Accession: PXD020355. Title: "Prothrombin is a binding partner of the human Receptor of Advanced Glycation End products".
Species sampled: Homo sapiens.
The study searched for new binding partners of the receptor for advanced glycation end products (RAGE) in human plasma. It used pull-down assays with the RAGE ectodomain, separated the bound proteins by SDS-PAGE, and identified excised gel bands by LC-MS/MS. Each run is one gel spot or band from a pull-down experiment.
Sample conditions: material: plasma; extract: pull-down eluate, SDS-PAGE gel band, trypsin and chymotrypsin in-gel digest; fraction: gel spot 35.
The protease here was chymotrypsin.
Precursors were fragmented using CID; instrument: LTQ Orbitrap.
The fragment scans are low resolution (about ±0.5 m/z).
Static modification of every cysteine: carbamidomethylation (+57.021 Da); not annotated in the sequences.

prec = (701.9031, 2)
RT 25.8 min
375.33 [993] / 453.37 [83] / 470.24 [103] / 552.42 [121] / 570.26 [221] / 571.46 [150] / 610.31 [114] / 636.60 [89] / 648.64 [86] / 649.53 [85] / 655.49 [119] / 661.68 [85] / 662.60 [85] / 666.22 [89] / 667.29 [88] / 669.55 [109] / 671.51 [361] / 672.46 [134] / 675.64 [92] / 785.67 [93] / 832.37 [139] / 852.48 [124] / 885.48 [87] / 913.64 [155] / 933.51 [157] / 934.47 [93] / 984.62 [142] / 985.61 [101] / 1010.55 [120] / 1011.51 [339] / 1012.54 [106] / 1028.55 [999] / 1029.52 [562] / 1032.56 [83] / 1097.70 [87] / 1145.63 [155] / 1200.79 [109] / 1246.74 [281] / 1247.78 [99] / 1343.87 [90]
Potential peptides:
  RTIVTTLQDSIR, 0.99
PTMs: none; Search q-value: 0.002; From protein: Thrombospondin-1 (THBS1, P07996); Taxon: Homo sapiens; Specificity: one end was not made by the enzyme; Order not fixed by the main ion series: T6-L7, S10-R12
Labelled peaks: {"375.33": "y3", "832.37": "y7", "933.51": "y8", "1032.56": "y9", "1145.63": "y10", "1246.74": "y11", "470.24": "b4", "785.67": "b7", "913.64": "b8", "1028.55": "b9", "453.37": "b4-NH3", "655.49": "b6-NH3", "1010.55": "b9-H2O", "1011.51": "b9-NH3", "1097.70": "b10-H2O", "934.47": "y8 isotope", "1012.54": "b9-NH3 isotope", "1029.52": "b9 isotope", "1247.78": "y11 isotope"}